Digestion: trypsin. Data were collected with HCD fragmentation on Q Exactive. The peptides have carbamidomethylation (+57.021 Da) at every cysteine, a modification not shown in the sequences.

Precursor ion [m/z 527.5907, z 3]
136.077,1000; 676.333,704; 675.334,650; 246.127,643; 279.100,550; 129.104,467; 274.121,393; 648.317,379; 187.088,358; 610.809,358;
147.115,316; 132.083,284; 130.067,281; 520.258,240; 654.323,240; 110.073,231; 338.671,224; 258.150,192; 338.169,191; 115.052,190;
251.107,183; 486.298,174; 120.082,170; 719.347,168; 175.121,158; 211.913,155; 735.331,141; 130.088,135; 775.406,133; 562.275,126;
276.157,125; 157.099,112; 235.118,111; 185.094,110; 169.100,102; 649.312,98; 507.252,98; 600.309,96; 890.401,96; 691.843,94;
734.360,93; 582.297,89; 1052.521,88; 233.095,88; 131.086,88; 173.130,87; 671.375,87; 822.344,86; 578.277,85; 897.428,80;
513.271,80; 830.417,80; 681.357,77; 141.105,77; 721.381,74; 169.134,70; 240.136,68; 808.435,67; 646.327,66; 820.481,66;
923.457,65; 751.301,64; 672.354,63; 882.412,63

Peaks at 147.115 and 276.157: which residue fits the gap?
The peaks are 129.042 apart, matching glutamate (E) with residue mass 129.043.

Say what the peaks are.
y1 +K 147.115, y2 +E 276.157, y4 +PI 486.298, y6 +NA 671.375, y7 +H 808.435, y8 +D 923.457, y9 +E 1052.521, y10^2 +A 562.275, y11^2 +P 610.809, y12^2 +S 654.323, b2 +SW 274.121, y1-18 129.104, y1-17 130.088, y2-18 258.150, y2-17^2 130.067, a2 246.127, imm. H 110.073

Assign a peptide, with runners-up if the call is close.
SWSPAEDHNAPIEK (almost certain)

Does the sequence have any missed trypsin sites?
It has none.

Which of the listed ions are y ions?
y1, y2, y4, y6, y7, y8, y9, y10, y11 and y12.